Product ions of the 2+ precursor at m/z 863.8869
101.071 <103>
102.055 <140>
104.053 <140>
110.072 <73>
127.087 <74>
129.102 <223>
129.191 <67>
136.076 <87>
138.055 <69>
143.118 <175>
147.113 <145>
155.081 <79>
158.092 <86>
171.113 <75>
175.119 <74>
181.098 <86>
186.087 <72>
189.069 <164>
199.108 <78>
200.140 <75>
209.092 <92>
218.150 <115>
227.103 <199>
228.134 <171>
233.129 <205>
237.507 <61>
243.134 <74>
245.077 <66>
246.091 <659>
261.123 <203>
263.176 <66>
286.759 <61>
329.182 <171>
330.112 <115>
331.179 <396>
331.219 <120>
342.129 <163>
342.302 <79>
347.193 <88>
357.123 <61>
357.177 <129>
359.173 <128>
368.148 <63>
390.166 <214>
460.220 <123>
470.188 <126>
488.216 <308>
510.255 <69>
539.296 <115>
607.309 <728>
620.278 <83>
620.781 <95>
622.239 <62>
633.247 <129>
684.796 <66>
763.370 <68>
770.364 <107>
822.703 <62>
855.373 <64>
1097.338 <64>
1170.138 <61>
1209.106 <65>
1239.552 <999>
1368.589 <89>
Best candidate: MGGLEPEDQYPYEAK
Assignment confidence: 0.99
Mods: none
Formula: C76H111N17O27S
Monoisotopic mass: 1725.7556 Da
Bonds covered: 10 of 14
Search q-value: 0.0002
Neutral mass: 1725.759 Da
Fragment assignments:
Q immonium: 101.071
E immonium: 102.055
M immonium: 104.053
y1-H2O: 129.102
Y immonium: 136.076
int(GL-CO): 143.118
y1: 147.113
int(GL): 171.113
b2: 189.069
int(EP-CO): 199.108
y2-H2O: 200.140
int(EP-H2O): 209.092
y2: 218.150
int(EP): 227.103
int(GGL): 228.134
int(YP-CO): 233.129
int(LE): 243.134
int(ED): 245.077
b3: 246.091
int(YP): 261.123
y3-H2O: 329.182
a4: 331.179
int(PED): 342.129
y3: 347.193
int(GGLE): 357.177
b4: 359.173
int(PYE): 390.166
a5: 460.220
int(PEDQ): 470.188
b5: 488.216
y4: 510.255
y5: 607.309
y10^2+: 620.278
y10^2+ iso1: 620.781
int(PEDQY): 633.247
y11^2+: 684.796
y6: 770.364
precursor-NH3^2+: 855.373
y10: 1239.552
y11: 1368.589

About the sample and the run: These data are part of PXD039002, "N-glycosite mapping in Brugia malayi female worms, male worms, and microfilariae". Sampled organism(s): Brugia malayi. The study maps N-linked glycosylation sites across the proteome of the filarial parasite Brugia malayi at three host stages: adult female worms, adult male worms and microfilariae. Tryptic peptides were deglycosylated with PNGase F in 18O water, either without enrichment (total) or after Fbs1-GYR enrichment of N-glycopeptides. Each stage sample was a pooled lysate analysed in technical triplicate. The sample: material: whole worms; time: adult male; treatment: PNGase F deglycosylation in 18O water; extract: total tryptic peptides (no enrichment). Peptides were produced with trypsin as the protease. Run on Q Exactive.